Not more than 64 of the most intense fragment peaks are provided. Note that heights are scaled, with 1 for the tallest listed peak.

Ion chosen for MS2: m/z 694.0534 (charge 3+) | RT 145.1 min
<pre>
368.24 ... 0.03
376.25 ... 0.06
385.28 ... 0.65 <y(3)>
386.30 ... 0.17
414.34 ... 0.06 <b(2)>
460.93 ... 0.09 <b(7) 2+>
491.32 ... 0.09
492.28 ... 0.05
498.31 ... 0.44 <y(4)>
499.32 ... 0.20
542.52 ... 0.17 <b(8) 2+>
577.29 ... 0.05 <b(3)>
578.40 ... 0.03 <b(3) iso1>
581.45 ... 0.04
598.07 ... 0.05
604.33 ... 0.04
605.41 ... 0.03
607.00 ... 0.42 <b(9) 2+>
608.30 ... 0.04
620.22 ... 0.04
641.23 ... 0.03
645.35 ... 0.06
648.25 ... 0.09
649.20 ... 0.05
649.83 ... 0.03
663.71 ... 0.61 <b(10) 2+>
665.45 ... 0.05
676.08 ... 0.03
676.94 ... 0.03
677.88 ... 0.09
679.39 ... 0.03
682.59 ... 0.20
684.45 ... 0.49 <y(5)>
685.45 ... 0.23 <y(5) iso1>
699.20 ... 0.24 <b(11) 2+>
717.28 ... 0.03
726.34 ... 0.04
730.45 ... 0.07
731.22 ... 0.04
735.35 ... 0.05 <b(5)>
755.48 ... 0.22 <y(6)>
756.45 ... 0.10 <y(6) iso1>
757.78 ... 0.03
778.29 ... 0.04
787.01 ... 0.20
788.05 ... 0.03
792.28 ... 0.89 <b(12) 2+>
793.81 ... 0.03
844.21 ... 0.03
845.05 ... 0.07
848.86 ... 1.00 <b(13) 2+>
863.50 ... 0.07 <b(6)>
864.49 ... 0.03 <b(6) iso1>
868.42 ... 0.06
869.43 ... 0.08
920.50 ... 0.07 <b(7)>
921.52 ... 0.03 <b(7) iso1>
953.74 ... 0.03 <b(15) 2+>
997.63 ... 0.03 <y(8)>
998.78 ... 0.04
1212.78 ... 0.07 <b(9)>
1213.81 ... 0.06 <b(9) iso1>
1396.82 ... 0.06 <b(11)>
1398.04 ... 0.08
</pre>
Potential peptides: {"[+229.1629]-AIYASQGYEIAWLPIR": "99%"}
Modified residues: a TMT 6/10/11-plex tag on the N-terminus
Elemental formula: C96[13C]4H151N22[15N]O25
Cleavages seen: 12 of 15
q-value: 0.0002
Protein match: Uncharacterized protein (PAPYR_4412, A0ABQ8UPM6)
Residues: 303-318
Protein's organism: Paratrimastix pyriformis

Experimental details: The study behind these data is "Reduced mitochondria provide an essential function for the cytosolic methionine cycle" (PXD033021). The material is from Paratrimastix pyriformis. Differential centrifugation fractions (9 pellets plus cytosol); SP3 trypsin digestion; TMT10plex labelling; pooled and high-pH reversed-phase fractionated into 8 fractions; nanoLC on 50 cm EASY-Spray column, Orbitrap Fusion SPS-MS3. Conditions of this sample: material: cells; tmt channels: differential centrifugation subcellular fractions (LOPIT). The digestion used trypsin. Mass spectrometer: Orbitrap Fusion. Fragmentation method: CID. Fragment masses are of low resolution, good to about 0.5 m/z.